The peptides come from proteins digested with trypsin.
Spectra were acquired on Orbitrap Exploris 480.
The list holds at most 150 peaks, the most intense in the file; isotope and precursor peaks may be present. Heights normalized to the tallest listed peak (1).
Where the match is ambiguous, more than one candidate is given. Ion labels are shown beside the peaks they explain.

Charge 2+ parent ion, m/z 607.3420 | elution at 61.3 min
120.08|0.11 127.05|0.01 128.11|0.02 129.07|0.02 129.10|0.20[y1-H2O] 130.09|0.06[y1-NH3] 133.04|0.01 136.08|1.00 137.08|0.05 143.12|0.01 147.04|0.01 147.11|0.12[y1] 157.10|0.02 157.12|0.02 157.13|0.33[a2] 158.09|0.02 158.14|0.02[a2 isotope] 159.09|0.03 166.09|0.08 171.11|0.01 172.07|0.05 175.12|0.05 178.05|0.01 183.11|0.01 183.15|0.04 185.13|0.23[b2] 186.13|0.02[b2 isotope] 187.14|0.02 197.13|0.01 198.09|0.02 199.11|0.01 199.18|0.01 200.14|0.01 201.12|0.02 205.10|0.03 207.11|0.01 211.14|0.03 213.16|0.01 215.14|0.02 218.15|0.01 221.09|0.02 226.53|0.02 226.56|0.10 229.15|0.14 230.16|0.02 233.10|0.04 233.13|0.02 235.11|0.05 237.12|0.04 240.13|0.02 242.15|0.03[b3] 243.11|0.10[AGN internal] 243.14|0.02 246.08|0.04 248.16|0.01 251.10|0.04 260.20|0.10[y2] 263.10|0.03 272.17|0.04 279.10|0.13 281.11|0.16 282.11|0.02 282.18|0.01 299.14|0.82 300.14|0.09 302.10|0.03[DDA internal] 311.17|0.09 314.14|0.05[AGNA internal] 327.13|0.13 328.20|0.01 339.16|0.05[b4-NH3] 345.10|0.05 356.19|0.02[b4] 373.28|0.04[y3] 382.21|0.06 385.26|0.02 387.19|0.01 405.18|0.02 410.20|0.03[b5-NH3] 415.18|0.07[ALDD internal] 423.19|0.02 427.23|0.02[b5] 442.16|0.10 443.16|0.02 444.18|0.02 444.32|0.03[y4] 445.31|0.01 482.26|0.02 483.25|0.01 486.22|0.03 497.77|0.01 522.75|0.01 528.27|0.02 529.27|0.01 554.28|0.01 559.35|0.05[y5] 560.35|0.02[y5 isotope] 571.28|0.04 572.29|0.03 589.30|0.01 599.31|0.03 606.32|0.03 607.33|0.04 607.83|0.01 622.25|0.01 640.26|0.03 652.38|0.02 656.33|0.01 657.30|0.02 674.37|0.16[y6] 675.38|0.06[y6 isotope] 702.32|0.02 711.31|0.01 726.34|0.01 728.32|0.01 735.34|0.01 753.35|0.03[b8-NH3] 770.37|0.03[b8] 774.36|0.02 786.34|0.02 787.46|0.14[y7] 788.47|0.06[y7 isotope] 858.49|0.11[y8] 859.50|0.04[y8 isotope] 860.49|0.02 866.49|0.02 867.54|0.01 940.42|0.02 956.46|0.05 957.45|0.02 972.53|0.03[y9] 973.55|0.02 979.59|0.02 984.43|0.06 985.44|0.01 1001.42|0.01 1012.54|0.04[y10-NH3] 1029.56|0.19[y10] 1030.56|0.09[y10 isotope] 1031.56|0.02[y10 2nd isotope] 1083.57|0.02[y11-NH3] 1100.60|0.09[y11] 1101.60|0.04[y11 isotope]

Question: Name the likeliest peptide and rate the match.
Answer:
1. LAGNALDDAIIK (99%)

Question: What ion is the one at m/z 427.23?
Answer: m/z 427.23 is assigned as b5, that is, the first 5 residues (LAGNA), charge 1+.

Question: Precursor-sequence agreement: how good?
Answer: The expected m/z is 607.3430, making the error -1.6 ppm.